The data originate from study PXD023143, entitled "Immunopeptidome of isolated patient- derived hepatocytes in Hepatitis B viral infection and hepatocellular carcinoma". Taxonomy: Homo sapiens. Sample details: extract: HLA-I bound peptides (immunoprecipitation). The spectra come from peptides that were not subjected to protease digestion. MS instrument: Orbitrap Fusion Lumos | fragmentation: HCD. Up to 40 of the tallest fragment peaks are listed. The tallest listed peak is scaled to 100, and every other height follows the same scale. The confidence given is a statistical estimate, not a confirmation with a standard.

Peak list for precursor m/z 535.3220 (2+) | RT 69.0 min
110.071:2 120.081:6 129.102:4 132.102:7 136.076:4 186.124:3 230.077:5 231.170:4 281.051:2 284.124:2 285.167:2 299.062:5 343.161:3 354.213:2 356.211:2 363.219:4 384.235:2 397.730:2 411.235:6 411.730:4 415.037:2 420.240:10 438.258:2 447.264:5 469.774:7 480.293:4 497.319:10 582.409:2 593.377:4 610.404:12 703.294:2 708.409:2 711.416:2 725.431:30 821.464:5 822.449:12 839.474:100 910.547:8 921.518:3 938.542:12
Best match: QRVLLDNVL [confident]
Modifications: none | Elemental formula: C47H84N14O14 | Error: +0.3 ppm | Share of listed intensity explained: 85% | Bonds covered: 7 of 8 | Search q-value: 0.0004 | Protein match: Prolyl 3-hydroxylase 2 (P3H2, Q8IVL5) | Residues whose order the peaks leave open: Q1-R2
What each peak is: y1 132.10, int DN 230.08, y2 231.17, b2 285.17, int LDN 343.16, b6-H2O++ 354.21, b6++ 363.22, b3 384.24, b7-H2O++ 411.24, b7-NH3++ 411.73, b7++ 420.24, b8++ 469.77, b4-NH3 480.29, b4 497.32, a5 582.41, b5-NH3 593.38, b5 610.40, b6-NH3 708.41, b6 725.43, b7-H2O 821.46, b7-NH3 822.45, b7 839.47, a8 910.55, b8-NH3 921.52, b8 938.54